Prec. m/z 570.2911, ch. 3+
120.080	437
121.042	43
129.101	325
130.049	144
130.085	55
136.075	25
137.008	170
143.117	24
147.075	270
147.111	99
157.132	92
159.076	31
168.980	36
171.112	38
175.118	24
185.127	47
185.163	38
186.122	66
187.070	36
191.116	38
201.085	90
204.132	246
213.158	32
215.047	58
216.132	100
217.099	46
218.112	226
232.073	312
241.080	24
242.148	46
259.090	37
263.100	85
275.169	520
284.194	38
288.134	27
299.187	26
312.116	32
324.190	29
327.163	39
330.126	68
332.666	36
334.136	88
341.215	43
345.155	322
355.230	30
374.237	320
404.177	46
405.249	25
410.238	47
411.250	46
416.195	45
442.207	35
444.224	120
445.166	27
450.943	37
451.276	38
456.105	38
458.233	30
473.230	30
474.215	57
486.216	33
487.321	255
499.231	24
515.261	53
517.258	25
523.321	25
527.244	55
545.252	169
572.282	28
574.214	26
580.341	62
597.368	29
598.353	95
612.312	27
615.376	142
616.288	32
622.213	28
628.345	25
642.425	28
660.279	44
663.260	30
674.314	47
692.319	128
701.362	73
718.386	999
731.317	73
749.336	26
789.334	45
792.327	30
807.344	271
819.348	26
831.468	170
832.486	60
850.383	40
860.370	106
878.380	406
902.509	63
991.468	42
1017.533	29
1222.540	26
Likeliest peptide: SKEEAFDAICQLVAGK, probability 99%
Mods: none; Theoretical neutral mass: 1707.8502 Da; Share of listed intensity explained: 77%; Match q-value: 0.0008; Protein: Tubulin polymerization-promoting protein family member 3 (TPPP3, A0A5F8APG9); Residues the ladder does not order: S1-K2
Fragment matches: 718.39 (y7+), 275.17 (y3+), 120.08 (immonium F), 878.38 (b8+), 129.10 (y1-H2O+), 345.16 (int. ICQ), 374.24 (y4+), 232.07 (int. CQ), 807.34 (b7+), 487.32 (y5+), 204.13 (y2+), 831.47 (y8+), 545.25 (b5+), 615.38 (y6+), 692.32 (b6+), 444.22 (int. CQLV), 860.37 (b8-H2O+), 216.13 (b2+), 147.11 (y1+), 598.35 (y6-NH3+), 157.13 (int. AI-CO), 201.09 (int. EA), 334.14 (int. AFD), 263.10 (int. FD), 701.36 (y7-NH3+), 330.13 (int. EEA), 186.12 (y2-H2O+), 902.51 (y9+), 474.22 (b4+), 527.24 (b5-H2O+), 130.09 (y1-NH3+), 185.13 (int. AI), 674.31 (b6-H2O+), 217.10 (int. IC), 404.18 (b7++), 242.15 (int. QL), 416.20 (int. AICQ), 789.33 (b7-H2O+), 341.22 (int. QLV), 991.47 (b9+), 850.38 (a8+), 327.16 (b3-H2O+), 171.11 (int. VA), 284.19 (int. LVA), 185.16 (int. LV-CO), 259.09 (int. EE), 187.07 (int. DA), 213.16 (int. LV), 312.12 (int. EEA-H2O), 159.08 (int. DA-CO), 1017.53 (y10+), 288.13 (int. AIC), 1222.54 (b11+), 517.26 (a5+), 143.12 (int. VA-CO), 241.08 (int. EE-H2O)

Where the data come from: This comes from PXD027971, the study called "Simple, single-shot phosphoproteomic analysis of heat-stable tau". Organisms in this study: Macaca mulatta and Rattus norvegicus. Proteins were digested with trypsin. Recorded on Q Exactive.